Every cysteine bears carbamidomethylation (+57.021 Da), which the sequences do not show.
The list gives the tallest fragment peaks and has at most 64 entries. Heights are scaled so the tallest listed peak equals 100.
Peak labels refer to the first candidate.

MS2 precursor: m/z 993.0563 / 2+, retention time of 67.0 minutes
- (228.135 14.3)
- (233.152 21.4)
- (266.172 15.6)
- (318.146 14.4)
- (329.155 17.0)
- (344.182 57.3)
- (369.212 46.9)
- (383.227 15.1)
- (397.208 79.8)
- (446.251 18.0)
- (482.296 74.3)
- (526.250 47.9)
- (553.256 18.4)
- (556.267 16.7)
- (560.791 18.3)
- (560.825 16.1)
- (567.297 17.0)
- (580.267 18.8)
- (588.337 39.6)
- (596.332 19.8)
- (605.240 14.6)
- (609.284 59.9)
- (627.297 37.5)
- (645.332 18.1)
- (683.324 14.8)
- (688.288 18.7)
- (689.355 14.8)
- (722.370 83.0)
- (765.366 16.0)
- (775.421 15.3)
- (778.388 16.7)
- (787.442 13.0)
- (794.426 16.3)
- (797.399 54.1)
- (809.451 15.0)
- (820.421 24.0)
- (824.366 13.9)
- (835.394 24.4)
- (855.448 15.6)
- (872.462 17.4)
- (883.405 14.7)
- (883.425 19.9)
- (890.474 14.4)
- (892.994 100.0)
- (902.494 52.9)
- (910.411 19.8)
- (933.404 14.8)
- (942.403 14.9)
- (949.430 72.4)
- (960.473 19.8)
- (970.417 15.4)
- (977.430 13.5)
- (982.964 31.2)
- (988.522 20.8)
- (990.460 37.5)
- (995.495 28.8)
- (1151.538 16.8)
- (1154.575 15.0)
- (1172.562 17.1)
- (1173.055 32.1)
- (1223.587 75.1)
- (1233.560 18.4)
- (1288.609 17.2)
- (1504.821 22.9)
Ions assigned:
| m/z | ion |
|---|---|
| 588.337 | y6 |
| 902.494 | y9 +NSL |
| 892.994 | y17(2+) |
| 369.212 | b4 |
| 482.296 | b5 +L |
| 596.332 | b6 +N |
Proposed sequence: ISPALNQFLVNSLGEVGVK, high
PTMs: none; Chemical formula: C90H149N23O27; Theoretical neutral mass: 1984.0993 Da; Precursor error: -0.6 ppm; Intensity explained: 19%; Bond coverage: 6 of 18; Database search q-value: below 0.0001; Precursor neutral mass: 1984.098 Da; Order not shown by the fragments: I1-S2, P3-A4, Q7-V10, N11-L13, G14-K19

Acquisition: The sample was obtained from Arabidopsis thaliana. Enzyme: trypsin. MS used: maXis.